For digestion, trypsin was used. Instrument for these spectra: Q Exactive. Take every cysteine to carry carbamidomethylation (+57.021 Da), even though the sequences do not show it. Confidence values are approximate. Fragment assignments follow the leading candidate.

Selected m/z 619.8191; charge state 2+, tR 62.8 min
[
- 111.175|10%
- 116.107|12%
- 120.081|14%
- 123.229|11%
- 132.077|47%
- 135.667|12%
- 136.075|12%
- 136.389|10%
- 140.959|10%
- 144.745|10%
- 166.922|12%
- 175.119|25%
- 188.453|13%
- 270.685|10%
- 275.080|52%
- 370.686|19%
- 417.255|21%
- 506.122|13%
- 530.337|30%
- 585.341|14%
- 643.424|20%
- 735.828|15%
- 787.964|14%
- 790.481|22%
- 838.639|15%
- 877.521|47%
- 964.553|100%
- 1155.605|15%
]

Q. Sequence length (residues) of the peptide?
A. 9 residues in total.

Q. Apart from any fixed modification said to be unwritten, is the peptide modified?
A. Yes, the peptide bears a diglycine remnant of ubiquitin on K8.

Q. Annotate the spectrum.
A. y1 = 175.119 | y2 = 417.255 | y3 = 530.337 | y4 = 643.424 | y6 = 877.521 | y7 = 964.553 | b2 = 275.080 | Imm-F = 120.081

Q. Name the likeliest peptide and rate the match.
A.
  NCSSFLIK[GG]R (99%)

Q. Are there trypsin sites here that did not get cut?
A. Zero.

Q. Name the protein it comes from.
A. Large ribosomal subunit protein eL28 (RPL28, P46779), residues 12 to 20.

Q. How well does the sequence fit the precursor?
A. m/z (calc) = 619.8191; error = -0.1 ppm.

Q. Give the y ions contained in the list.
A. y1, y2, y3, y4, y6 and y7.